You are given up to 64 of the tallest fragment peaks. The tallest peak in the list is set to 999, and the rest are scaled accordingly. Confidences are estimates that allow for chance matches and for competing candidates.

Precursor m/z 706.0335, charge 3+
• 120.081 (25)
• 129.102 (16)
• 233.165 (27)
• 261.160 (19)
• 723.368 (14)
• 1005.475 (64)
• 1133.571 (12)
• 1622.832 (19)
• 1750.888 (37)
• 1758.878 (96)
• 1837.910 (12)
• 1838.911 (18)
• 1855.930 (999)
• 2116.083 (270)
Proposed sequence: FLPPEASQLKPDRQQFQS
Confidence: 60%
Next best: something else - 40%
Measured neutral mass: 2115.079 Da
Peak assignments:
y16 1855.930
parent 2116.083
y15 1758.878
y8 1005.475
a2 233.165
F immonium 120.081
b2 261.160
y16-NH3 1838.911
y16-H2O 1837.910
y9 1133.571

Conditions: Species of origin: Homo sapiens. Recorded for this sample: run type: fraction series; strain: SK-N-MC expressing HLA-A*02:01; material: cells; health: Ewing sarcoma; treatment: untreated; extract: HLA class I peptides (bb7.2 immunoprecipitation); fraction: 9. Take into account that no protease digestion was applied to these peptides. Measured on Orbitrap Fusion.